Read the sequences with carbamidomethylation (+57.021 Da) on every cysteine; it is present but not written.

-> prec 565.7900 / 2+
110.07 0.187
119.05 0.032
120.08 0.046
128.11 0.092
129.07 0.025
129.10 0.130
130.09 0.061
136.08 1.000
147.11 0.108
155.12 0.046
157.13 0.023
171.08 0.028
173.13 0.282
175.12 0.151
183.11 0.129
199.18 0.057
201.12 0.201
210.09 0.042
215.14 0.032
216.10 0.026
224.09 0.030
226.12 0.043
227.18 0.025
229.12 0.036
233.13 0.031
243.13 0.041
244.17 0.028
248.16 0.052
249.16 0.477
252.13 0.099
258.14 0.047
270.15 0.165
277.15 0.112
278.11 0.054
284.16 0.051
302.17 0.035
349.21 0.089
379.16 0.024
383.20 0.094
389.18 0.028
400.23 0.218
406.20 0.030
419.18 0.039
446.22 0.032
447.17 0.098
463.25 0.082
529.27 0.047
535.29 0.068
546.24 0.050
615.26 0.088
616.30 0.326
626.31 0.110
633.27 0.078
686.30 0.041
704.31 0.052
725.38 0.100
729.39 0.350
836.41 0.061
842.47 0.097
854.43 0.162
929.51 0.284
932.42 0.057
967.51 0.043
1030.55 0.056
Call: YLEVYNTTK (confidence 99%)
Annotation:
m/z 147.11: y1
m/z 248.16: y2
m/z 349.21: y3
m/z 463.25: y4
m/z 626.31: y5
m/z 725.38: y6
m/z 854.43: y7
m/z 967.51: y8
m/z 277.15: b2
m/z 406.20: b3
m/z 129.10: y1-H2O
m/z 130.09: y1-NH3
m/z 446.22: y4-NH3
m/z 836.41: y7-H2O
m/z 249.16: a2
m/z 379.16: int(YNT)
m/z 136.08: imm(Y)

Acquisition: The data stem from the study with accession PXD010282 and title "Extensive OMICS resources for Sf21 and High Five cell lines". The study covers Spodoptera frugiperda and Trichoplusia ni. The sample: strain: Sf21; material: cells; extract: tryptic peptides, high pH reversed-phase prefractionated; method: MaxQuant Andromeda peak list, HCD FTMS. For digestion, trypsin was used. Where isotope peaks gave a fragment's charge, it was converted to its singly charged m/z.